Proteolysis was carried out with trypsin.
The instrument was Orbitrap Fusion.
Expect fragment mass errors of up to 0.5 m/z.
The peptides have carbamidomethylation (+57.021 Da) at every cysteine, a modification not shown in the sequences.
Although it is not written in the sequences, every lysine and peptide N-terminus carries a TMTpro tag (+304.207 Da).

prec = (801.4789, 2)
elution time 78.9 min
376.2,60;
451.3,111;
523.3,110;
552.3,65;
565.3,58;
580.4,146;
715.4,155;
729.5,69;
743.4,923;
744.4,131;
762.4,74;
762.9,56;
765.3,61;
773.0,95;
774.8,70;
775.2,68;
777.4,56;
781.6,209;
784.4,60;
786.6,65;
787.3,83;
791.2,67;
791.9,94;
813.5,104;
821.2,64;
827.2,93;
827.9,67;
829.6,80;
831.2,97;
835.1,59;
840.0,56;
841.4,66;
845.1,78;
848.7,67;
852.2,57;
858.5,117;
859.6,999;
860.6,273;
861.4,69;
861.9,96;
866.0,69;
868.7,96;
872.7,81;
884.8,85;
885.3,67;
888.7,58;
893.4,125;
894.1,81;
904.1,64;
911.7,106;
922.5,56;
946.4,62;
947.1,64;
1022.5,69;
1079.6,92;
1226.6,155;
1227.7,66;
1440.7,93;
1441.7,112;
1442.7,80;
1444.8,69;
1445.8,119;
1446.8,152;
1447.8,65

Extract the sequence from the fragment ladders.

Precursor m/z 801.4789 at 2+ works out to 1600.943 Da neutral mass.

Start at 19.018 (water plus a proton) and follow the y series from the C-terminus:
y1 451.3: +432.3 = K(+304.21)
y(n) 762.4: +311.1 = an open gap
y(n) 859.6: +97.2 = P
y(n) 1079.6: +220.0 = a gap that fits G + Y (order open)
y(n) 1226.6: +147.0 = F
The gap from the last y ion to the whole peptide (MH+) is 375.4, which corresponds to A with the terminal +304.21

b series, read from the N-terminus, beginning at a proton (1.007):
b1 376.2: +375.2 = A with the terminal +304.21
b2 523.3: +147.1 = F
b3 580.4: +57.1 = G
b4 743.4: +163.0 = Y

Sequence with mass gaps: AFGYP(311.1 Da)K.

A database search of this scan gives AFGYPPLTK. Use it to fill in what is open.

311.1 Da is PLT, whose residues add up to 311.185.
Peptide mass: 1600.947 Da (calculated).

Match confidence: 0.99
Annotated peaks: 376.2 (b1); 451.3 (y1); 523.3 (b2); 580.4 (b3); 715.4 (a4); 743.4 (b4); 744.4 (b4 iso1); 762.4 (y4); 859.6 (y5); 860.6 (y5 iso1); 1079.6 (y7); 1226.6 (y8); 1227.7 (y8 iso1)